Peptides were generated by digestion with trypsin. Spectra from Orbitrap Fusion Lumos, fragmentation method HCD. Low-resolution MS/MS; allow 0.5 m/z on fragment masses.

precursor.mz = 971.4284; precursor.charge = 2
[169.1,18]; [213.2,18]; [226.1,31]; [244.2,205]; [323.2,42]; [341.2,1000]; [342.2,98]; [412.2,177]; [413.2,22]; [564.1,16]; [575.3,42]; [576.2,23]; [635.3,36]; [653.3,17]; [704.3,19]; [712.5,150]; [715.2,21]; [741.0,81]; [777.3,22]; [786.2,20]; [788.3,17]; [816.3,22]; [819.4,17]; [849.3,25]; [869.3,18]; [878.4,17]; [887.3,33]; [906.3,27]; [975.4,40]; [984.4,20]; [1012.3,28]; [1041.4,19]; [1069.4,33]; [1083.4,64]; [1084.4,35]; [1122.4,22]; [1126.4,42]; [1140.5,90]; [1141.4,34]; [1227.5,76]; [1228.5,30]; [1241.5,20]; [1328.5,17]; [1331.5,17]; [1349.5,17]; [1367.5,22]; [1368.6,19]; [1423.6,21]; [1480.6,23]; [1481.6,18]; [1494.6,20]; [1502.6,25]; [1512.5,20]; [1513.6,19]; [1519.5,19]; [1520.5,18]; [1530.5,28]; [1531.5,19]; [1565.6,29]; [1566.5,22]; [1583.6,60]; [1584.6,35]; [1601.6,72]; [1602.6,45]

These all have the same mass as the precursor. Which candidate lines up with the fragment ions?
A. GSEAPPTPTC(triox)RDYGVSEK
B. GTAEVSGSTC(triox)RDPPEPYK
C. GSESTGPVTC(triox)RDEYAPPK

Answer: C, GSESTGPVTC(triox)RDEYAPPK. b and y ions that find a matching peak: 4 for A, 2 for B and 19 for C.

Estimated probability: 0.90
Peak assignments: y2-H2O = 226.1 | y2 = 244.2 | y3-H2O = 323.2 | y3 = 341.2 | y4 = 412.2 | y4 M+1 = 413.2 | y5 = 575.3 | y12 2+ = 712.5 | b8 = 715.2 | y13 2+ = 741.0 | b9 = 816.3 | y7 = 819.4 | y8 = 975.4 | y9 = 1126.4 | y10 = 1227.5 | y10 M+1 = 1228.5 | b13 = 1367.5 | b13 M+1 = 1368.6 | y12 = 1423.6 | y13 = 1480.6 | y13 M+1 = 1481.6 | a14 = 1502.6 | b14-H2O = 1512.5 | b14 = 1530.5 | b14 M+1 = 1531.5 | b15-H2O = 1583.6 | b15 = 1601.6 | b15 M+1 = 1602.6